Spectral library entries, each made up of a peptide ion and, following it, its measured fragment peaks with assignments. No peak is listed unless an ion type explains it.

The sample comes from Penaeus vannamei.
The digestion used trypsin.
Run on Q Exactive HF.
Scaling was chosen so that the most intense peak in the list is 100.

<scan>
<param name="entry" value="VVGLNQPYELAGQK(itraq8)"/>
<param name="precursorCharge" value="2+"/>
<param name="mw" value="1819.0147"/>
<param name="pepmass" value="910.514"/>
<mz>136.076 171.149 199.144 256.165 285.156 384.224 390.164 451.315 503.249 636.396 707.436 820.518 949.566 1209.676</mz>
<intensity>28 40 37 83 24 16 27 77 19 82 63 40 22 100</intensity>
<annotation>"immonium Y" "a2" "b2" "b3" "int. GLN" "int. VGLN" "int. PYE" "y1" "int. PYEL" "y3" "y4" "y5" "y6" "y8"</annotation>
</scan>
Reliability: 0.99

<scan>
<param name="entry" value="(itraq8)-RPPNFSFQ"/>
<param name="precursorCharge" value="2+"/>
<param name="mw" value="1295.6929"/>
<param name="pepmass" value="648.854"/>
<mz>130.050 147.076 294.145 385.234 458.768 461.312 493.278 502.284 566.811 575.823 640.341 836.396 985.550 1003.570</mz>
<intensity>51 100 31 19 30 56 32 80 15 21 22 34 19 21</intensity>
<annotation>"y1-NH3" "y1" "y2" "b4^2" "b5^2" "b1" "b6-H2O^2" "b6^2" "b7-H2O^2" "b7^2" "precursor-NH3^2" "y7" "b6-H2O" "b6"</annotation>
</scan>
Reliability: 0.95

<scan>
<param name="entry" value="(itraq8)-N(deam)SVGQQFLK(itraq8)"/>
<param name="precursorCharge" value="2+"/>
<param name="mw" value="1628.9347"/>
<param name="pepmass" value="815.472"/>
<mz>420.235 451.313 507.268 564.397 578.344 588.324 606.335 663.355 711.471 791.417 806.472 806.971 919.477 1024.604 1066.548 1179.631 1210.725</mz>
<intensity>97 100 29 23 19 13 37 14 16 26 14 15 35 18 24 18 18</intensity>
<annotation>"b1" "y1" "b2" "y2" "a3" "b3-H2O" "b3" "b4" "y3" "b5" "precursor-H2O^2" "precursor-NH3^2" "b6" "y6" "b7" "b8" "y8"</annotation>
</scan>
Reliability: 0.99